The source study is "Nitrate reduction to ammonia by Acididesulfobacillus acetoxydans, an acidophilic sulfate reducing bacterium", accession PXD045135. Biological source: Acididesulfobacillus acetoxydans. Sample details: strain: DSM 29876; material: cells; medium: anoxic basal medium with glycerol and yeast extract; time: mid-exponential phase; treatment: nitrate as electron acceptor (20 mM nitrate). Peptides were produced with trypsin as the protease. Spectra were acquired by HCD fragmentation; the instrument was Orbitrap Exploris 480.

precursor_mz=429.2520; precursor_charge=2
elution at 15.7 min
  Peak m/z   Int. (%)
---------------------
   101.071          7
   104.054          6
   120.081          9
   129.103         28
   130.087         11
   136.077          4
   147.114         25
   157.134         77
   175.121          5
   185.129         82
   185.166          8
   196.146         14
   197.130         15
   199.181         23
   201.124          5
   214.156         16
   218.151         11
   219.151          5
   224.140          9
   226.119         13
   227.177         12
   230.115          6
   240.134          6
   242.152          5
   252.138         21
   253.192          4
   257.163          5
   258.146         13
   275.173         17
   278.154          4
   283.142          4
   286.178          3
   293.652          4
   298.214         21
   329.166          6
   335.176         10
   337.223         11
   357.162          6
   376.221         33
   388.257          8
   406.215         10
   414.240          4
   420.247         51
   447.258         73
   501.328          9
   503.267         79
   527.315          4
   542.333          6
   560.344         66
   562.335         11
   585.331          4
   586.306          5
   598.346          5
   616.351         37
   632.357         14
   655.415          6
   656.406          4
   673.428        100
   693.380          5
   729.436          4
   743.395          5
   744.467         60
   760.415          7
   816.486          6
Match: QILPAGMK
Chance of being right: 0.99
Monoisotopic mass: 856.4841 Da
Intensity explained: 32%
Backbone bonds with an ion: 7 of 7
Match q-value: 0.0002
Taxon: Acididesulfobacillus acetoxydans
Residues the ladder does not order: none
Marked peaks:
m/z 503.267: y5
m/z 420.247: p-H2O++
m/z 616.351: y6
m/z 129.103: y1-H2O
m/z 147.114: y1
m/z 252.138: y5++
m/z 214.156: a2
m/z 226.119: int PAG
m/z 337.223: b3-H2O
m/z 562.335: b6-H2O
m/z 130.087: y1-NH3
m/z 406.215: y4
m/z 335.176: y3
m/z 224.140: b2-H2O
m/z 101.071: a1
m/z 104.054: M immonium
m/z 357.162: int PAGM
m/z 242.152: b2
m/z 693.380: b7-H2O
m/z 278.154: y2
m/z 729.436: y7
Probable co-eluting peptide: LALIATQK (2+), giving b2 185.129, y2 275.173, b3 298.214, y3 376.221, y4 447.258, y5 560.344, y6 673.428, y7 744.467